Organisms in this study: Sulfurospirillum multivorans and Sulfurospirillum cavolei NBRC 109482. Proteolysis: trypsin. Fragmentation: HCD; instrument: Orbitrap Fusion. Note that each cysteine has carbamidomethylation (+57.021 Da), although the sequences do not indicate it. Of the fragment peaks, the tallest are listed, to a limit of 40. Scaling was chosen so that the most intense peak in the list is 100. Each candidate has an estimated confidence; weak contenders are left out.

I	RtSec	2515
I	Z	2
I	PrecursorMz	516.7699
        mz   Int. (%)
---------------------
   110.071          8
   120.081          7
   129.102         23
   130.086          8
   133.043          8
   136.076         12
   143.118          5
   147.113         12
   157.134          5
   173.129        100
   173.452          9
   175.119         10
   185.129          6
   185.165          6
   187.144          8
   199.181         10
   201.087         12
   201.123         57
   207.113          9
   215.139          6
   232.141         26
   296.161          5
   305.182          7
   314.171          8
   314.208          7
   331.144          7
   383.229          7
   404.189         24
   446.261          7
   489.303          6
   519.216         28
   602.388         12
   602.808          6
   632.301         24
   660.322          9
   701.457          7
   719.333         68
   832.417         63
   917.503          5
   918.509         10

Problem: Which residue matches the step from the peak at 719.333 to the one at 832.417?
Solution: The two peaks differ by 113.084; this matches leucine or isoleucine (L/I), residue mass 113.084.

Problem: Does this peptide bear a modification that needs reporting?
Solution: Nope.

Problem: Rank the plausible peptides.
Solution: SILSIDGDGR - 0.99

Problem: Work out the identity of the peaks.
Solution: 173.129 -> a2; 175.119 -> y1; 201.123 -> b2; 232.141 -> y2; 314.208 -> b3; 383.229 -> b4-H2O; 404.189 -> y4; 519.216 -> y5; 632.301 -> y6; 719.333 -> y7; 832.417 -> y8
Probably mixed in: LGCVIAITGK (2+), giving 147.113 -> y1; 305.182 -> y3; 331.144 -> b3; 489.303 -> y5; 602.388 -> y6; 701.457 -> y7; 918.509 -> y9